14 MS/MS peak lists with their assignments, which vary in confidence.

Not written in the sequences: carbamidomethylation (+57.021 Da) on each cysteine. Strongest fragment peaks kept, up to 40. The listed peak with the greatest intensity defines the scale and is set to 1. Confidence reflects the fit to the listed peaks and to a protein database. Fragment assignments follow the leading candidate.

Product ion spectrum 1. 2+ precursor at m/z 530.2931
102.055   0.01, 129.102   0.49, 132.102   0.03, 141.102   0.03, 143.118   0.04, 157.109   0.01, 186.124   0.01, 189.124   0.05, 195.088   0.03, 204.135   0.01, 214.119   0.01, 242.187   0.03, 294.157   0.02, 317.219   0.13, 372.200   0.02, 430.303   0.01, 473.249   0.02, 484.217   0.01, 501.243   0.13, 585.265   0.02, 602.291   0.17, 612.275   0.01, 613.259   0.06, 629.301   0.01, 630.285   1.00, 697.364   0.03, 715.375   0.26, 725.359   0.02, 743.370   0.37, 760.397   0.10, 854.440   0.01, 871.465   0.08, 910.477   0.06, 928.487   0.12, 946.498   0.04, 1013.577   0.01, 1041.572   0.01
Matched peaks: y1 +L (132.102) | y2 +G (189.124) | y3 +K (317.219) | y4 +I (430.303) | b3 +RNT (372.200) | b4 +E (501.243) | b5 +E (630.285) | b6 +I (743.370) | b7 +K (871.465) | b8 +G (928.487) | b4-NH3 (484.217) | b5-H2O (612.275) | b5-NH3 (613.259) | b6-H2O (725.359) | b7-NH3 (854.440) | b8-H2O (910.477) | a4 (473.249) | a5 (602.291) | a6 (715.375) | internal KG (186.124) | internal IK (242.187) | imm(E) (102.055)
Suggested sequence: RNTEEIKGL
Assignment confidence: very high
Mods: none | Matched intensity: 75%

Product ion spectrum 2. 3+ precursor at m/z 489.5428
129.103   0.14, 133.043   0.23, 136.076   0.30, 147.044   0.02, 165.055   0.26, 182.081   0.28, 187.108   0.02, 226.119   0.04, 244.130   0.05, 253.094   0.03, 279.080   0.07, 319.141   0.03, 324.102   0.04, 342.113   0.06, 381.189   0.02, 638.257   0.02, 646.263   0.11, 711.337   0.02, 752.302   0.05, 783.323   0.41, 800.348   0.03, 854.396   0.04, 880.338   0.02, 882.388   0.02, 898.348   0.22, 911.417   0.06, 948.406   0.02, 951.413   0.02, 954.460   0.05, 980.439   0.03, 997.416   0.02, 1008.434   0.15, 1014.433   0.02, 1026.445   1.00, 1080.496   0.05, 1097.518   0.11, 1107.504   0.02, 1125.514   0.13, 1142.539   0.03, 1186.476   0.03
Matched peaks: y1 +Y (182.081) | y2 +C (342.113) | b2 +KD (244.130) | b3 +H (381.189) | b7 (854.396) | b8 +G (911.417) | b9 +D (1026.445) | b10 +V (1125.514) | y2-H2O (324.102) | b2-H2O (226.119) | b9-H2O (1008.434) | b10-H2O (1107.504) | a10 (1097.518) | internal DH (253.094) | imm(C(cam)) (133.043) | imm(Y) (136.076)
Suggested sequence: KDHMRDAGDVCY
Assignment confidence: very high
Mods: only the fixed ones | Matched intensity: 60%

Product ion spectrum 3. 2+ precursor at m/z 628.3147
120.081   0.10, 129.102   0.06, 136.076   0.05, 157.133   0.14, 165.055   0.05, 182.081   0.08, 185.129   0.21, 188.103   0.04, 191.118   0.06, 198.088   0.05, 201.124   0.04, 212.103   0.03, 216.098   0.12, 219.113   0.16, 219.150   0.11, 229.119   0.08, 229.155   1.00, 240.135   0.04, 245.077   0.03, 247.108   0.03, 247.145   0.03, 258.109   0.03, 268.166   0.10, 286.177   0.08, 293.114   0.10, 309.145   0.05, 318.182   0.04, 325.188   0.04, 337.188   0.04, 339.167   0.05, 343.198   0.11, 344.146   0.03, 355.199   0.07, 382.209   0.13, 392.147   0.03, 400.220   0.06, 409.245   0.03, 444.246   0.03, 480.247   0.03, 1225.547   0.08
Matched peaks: y1 +Y (182.081) | y3 +KV (409.245) | b2 +DE (245.077) | b3 +V (344.146) | imm(F) (120.081) | imm(Y) (136.076)
Suggested sequence: DEVFVDAAKVY
Assignment confidence: low
Other possibilities: VFDEVQEKVY [very low]
Another sequence also explains some of the peaks.

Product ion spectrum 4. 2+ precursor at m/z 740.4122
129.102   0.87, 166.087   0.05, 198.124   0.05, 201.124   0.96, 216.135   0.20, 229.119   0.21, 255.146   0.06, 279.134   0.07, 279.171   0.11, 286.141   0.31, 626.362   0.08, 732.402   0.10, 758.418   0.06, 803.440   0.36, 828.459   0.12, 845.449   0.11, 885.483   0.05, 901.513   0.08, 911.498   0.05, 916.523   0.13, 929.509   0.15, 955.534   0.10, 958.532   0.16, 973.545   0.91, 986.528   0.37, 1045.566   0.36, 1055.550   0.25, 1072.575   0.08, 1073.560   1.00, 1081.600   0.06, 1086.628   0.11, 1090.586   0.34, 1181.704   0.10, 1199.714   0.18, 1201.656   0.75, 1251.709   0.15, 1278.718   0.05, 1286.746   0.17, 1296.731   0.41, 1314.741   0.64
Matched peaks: y1 +F (166.087) | y2 +I (279.171) | y10 (1081.600) | y12 +GL (1251.709) | b2 +DI (229.119) | b3 +G (286.141) | b6 +LAR (626.362) | b8 +TT (828.459) | b9 +T (929.509) | b10 +G (986.528) | b11 +S (1073.560) | b12 +K (1201.656) | b13 +I (1314.741) | b9-H2O (911.498) | b11-H2O (1055.550) | b13-H2O (1296.731) | a2 (201.124) | a9 (901.513) | a10 (958.532) | a11 (1045.566) | a13 (1286.746) | internal SK-H2O (198.124) | internal SK (216.135)
Suggested sequence: DIGLARTTTGSKIF
Assignment confidence: very high
Mods: none | Matched intensity: 65%

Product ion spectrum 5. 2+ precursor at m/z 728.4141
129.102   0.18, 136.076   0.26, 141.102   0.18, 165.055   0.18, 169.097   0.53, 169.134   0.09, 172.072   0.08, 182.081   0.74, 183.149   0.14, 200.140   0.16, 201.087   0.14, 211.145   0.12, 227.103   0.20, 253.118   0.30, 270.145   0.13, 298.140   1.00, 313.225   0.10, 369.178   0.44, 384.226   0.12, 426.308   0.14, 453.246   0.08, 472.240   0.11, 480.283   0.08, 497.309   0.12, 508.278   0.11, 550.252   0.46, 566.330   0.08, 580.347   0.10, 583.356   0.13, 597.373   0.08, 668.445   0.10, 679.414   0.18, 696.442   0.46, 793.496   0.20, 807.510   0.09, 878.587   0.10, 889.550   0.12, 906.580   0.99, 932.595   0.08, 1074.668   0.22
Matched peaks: y1 +Y (182.081) | y2 +A (253.118) | y5 +PAE (550.252) | b2 +AK (200.140) | b3 +I (313.225) | b4 +I (426.308) | b6 +GN (597.373) | b7 +V (696.442) | b8 +P (793.496) | b9 +L (906.580) | b11 +PA (1074.668) | b6-NH3 (580.347) | b7-NH3 (679.414) | b9-NH3 (889.550) | a7 (668.445) | a9 (878.587) | internal PA-CO (141.102) | internal PA (169.097) | internal GN (172.072) | internal PL-CO (183.149) | internal AE (201.087) | internal PL (211.145) | internal PAE (298.140) | internal PAEA (369.178) | internal IGNV (384.226) | internal PLPAE (508.278) | imm(Y) (136.076)
Suggested sequence: AKIIGNVPLPAEAY
Assignment confidence: very high
Mods: none | Matched intensity: 83%

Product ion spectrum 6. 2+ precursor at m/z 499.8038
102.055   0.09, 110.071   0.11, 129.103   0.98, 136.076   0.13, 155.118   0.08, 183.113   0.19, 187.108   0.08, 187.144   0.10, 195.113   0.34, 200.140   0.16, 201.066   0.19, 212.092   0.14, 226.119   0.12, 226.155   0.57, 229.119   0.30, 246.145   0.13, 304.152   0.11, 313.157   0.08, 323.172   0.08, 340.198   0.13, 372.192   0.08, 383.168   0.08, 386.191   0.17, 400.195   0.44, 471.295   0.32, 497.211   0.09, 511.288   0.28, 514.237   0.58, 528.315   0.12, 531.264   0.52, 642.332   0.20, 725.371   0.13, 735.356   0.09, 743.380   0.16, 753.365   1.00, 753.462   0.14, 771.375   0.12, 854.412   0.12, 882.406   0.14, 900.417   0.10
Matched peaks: y2 +NL (246.145) | y4 +PK (471.295) | b2 +KA (200.140) | b5 +TLN (528.315) | b7 +PK (753.462) | y2-NH3 (229.119) | b2-NH3 (183.113) | b5-NH3 (511.288)
Suggested sequence: KATLNPKNL
Assignment confidence: high
Mods: none | Matched intensity: 18%

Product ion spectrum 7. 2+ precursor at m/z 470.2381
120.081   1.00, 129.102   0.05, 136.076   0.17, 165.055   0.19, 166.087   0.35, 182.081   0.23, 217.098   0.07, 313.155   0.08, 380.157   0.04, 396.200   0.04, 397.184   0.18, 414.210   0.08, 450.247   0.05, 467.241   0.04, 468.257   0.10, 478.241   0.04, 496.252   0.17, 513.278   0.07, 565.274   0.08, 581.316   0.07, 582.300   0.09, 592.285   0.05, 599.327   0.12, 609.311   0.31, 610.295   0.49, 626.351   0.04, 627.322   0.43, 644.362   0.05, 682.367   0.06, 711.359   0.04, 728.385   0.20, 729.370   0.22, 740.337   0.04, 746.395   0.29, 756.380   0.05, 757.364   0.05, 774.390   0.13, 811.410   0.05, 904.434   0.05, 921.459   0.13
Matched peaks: y1 +F (166.087) | y2 +F (313.155) | y5 +RVN (682.367) | y6 +E (811.410) | b3 +QER (414.210) | b4 +V (513.278) | b5 +N (627.322) | b6 +F (774.390) | b3-H2O (396.200) | b3-NH3 (397.184) | b4-NH3 (496.252) | b5-H2O (609.311) | b5-NH3 (610.295) | b6-H2O (756.380) | b6-NH3 (757.364) | a5 (599.327) | a6 (746.395) | imm(F) (120.081)
Suggested sequence: QERVNFF
Assignment confidence: very high
Mods: none | Matched intensity: 66%

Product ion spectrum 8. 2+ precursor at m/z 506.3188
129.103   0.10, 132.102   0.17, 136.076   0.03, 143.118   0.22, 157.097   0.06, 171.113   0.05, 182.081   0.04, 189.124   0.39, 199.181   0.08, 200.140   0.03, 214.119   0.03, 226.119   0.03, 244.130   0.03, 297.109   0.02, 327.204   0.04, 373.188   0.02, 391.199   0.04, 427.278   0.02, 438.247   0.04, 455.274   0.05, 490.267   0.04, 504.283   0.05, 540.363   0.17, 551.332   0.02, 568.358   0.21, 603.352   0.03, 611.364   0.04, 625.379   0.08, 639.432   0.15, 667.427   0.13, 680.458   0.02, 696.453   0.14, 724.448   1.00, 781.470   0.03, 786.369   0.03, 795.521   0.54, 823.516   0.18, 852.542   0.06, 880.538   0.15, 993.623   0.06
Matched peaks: y1 +L (132.102) | y2 +G (189.124) | b2 +AV (171.113) | b5 +RGA (455.274) | b6 +I (568.358) | b7 +V (667.427) | b8 +G (724.448) | b9 +V (823.516) | b10 +G (880.538) | y4-H2O (327.204) | b5-NH3 (438.247) | b6-NH3 (551.332) | a2 (143.118) | a5 (427.278) | a6 (540.363) | a7 (639.432) | a8 (696.453) | a9 (795.521) | a10 (852.542) | internal VG-CO (129.103) | internal VG (157.097) | internal GVG (214.119)
Suggested sequence: AVRGAIVGVGL
Assignment confidence: very high
Mods: none | Matched intensity: 84%

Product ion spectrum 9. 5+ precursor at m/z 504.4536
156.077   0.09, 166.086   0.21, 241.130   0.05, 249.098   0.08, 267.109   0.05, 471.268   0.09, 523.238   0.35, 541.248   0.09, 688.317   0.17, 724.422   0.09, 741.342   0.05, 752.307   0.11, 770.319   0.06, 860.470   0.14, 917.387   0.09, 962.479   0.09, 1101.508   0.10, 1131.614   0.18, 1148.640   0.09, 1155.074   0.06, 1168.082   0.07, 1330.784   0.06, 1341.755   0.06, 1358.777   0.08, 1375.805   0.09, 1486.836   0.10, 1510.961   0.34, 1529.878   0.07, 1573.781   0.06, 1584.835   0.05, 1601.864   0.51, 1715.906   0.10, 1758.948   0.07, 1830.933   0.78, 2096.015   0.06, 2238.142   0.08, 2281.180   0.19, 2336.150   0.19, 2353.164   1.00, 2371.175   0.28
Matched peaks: y1 +F (166.086) | y6 (688.317) | y9 +GGD (917.387) | b5 (471.268) | b7 +PR (724.422) | b12 (1148.640) | b14 +PL (1358.777) | b15 +Q (1486.836) | b16 +D (1601.864) | b18 +GG (1715.906) | b19 +D (1830.933) | b23 (2238.142) | b24 +D (2353.164) | b2-NH3 (241.130) | b12-NH3 (1131.614) | b14-NH3 (1341.755) | b16-NH3 (1584.835) | b24-NH3 (2336.150) | b24-H2O^2 (1168.082) | a14 (1330.784)
Suggested sequence: TRGVGPRGPGGRPLQDGGDHRGGDF
Assignment confidence: high
Mods: none | Matched intensity: 62%

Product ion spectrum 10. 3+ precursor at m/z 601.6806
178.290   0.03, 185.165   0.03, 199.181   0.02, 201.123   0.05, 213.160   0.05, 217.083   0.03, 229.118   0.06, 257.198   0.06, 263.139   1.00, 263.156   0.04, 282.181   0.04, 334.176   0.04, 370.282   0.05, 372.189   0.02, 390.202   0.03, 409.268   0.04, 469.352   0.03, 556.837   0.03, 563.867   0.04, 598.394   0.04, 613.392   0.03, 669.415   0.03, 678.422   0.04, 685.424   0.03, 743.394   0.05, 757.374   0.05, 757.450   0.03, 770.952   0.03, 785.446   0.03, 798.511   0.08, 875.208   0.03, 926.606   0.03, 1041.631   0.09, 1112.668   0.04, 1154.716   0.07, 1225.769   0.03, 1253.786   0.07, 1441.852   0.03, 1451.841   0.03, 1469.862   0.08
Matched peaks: y2 +PF (263.139) | y3 +A (334.176) | b2 +KK (257.198) | b3 +I (370.282) | b4 +V (469.352) | b5 +E (598.394) | b6 +S (685.424) | b7 +I (798.511) | b8 +K (926.606) | b9 +D (1041.631) | b10 +L (1154.716) | b11 +V (1253.786) | b13 +TD (1469.862) | b14^2 +A (770.952) | b13-H2O (1451.841) | internal IV-CO (185.165) | internal SI (201.123) | internal IV (213.160) | internal ES (217.083) | internal VE (229.118)
Suggested sequence: KKIVESIKDLVTDAPF
Assignment confidence: very high
Mods: none | Matched intensity: 74%

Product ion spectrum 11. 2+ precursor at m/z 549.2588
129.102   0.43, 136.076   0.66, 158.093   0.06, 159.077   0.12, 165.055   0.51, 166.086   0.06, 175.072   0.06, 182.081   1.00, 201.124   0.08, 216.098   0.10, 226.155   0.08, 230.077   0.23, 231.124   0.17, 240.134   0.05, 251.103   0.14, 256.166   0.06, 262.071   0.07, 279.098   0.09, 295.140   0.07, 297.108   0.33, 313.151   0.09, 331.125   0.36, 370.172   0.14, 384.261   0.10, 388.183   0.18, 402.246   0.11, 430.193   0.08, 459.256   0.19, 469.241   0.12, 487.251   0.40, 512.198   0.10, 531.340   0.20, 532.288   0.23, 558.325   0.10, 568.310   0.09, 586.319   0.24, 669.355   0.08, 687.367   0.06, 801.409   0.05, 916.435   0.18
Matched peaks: y1 +Y (182.081) | y2 +D (297.108) | y5 +TGG (512.198) | b4 (388.183) | b5 +V (487.251) | b6 +V (586.319) | b7 +T (687.367) | b9 +GG (801.409) | b10 +D (916.435) | y2-H2O (279.098) | b3-H2O (313.151) | b4-H2O (370.172) | b5-H2O (469.241) | b6-H2O (568.310) | b7-H2O (669.355) | a2 (175.072) | a5 (459.256) | a6 (558.325) | internal TG (159.077) | internal VT (201.124) | internal TGG (216.098) | internal GGD (230.077) | internal GVV (256.166) | internal TGGD (331.125) | internal KGVV (384.261) | imm(Y) (136.076)
Suggested sequence: DSKGVVTGGDY
Assignment confidence: very high
Mods: none | Matched intensity: 70%

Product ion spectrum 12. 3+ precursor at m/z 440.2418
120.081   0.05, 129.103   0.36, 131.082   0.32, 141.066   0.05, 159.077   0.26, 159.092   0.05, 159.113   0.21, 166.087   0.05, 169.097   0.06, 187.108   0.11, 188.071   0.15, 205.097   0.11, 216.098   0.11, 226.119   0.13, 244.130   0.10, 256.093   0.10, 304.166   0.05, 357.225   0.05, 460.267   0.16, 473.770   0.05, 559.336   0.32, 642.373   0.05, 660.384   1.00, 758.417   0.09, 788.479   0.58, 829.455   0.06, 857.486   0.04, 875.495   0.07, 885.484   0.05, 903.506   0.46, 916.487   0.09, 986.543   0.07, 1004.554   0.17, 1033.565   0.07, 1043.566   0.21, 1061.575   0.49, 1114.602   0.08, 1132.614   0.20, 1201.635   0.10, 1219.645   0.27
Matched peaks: y1 +W (205.097) | y2 +V (304.166) | y3 +R (460.267) | y4 +V (559.336) | y5 +T (660.384) | y6 +K (788.479) | y7 +D (903.506) | y8 +T (1004.554) | y9 +G (1061.575) | y10 +A (1132.614) | y11 +S (1219.645) | b2 +VS (187.108) | y5-H2O (642.373) | y8-H2O (986.543) | y9-H2O (1043.566) | y11-H2O (1201.635) | b2-H2O (169.097) | a2 (159.113) | internal SA-CO (131.082) | internal SA-H2O (141.066) | internal SA (159.077) | internal SAG (216.098) | internal DK (244.130) | internal TVR (357.225) | imm(W) (159.092)
Suggested sequence: VSAGTDKTVRVW
Assignment confidence: very high
Mods: none | Matched intensity: 79%

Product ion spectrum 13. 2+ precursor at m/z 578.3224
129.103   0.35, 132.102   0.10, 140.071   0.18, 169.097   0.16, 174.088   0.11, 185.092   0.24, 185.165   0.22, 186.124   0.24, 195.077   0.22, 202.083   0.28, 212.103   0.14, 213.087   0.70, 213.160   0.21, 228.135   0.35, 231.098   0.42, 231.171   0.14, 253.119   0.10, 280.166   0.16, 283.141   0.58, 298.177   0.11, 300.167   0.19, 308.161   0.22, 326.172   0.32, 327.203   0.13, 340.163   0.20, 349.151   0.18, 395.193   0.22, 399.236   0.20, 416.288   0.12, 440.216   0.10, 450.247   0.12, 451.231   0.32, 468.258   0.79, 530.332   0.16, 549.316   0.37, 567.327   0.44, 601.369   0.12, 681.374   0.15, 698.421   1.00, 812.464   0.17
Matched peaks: y1 +L (132.102) | y2 +V (231.171) | y4 +GK (416.288) | y5 +N (530.332) | y6 +A (601.369) | y7 +P (698.421) | y8 +N (812.464) | b2 +ET (231.098) | y2-H2O (213.160) | b2-H2O (213.087) | b3-H2O (326.172) | b4-H2O (440.216) | internal NPA (283.141) | internal NGK (300.167) | internal PANG (340.163) | internal NGKV (399.236) | internal PANGK (468.258) | internal PANGKV (567.327)
Suggested sequence: ETINPANGKVL
Assignment confidence: very high
Mods: none | Matched intensity: 57%

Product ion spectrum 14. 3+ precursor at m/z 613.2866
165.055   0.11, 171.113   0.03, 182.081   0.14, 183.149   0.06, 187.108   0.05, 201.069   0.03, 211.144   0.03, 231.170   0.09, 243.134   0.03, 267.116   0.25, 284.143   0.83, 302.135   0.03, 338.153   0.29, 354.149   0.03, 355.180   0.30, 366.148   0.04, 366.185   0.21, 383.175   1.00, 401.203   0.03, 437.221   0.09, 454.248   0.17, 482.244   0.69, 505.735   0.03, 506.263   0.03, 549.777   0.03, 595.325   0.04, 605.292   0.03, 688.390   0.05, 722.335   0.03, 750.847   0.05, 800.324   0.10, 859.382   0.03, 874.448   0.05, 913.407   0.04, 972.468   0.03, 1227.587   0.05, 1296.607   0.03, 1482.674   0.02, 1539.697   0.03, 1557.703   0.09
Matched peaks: y1 +Y (182.081) | b6 (688.390) | b8 +GE (874.448) | b9^2 +H (506.263) | b10^2 +S (549.777) | b11 +E (1227.587) | b13^2 +SE (722.335) | b14^2 +G (750.847) | b15 +G (1557.703) | b11-H2O^2 (605.292) | b12-H2O (1296.607) | b14-H2O (1482.674) | b15-H2O (1539.697)
Suggested sequence: (pyro)-QIRGIHGEHSESEGGVY
Assignment confidence: moderate
Other possibilities: (pyro)-QLRGIHGEHSESEGGVY [very low]
Leucine and isoleucine cannot be told apart here.

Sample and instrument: Sample origin: Caenorhabditis elegans. Meiotic nuclei isolated from young adults; anti-HA immunoprecipitation of SYP-4::HA, SDS-PAGE, in-gel trypsin or chymotrypsin digestion; nanoLC C18 (HSS T3) coupled to Orbitrap Fusion Lumos, positive mode, data-dependent MS/MS; Mascot search with phospho (STY). The sample was digested using chymotrypsin.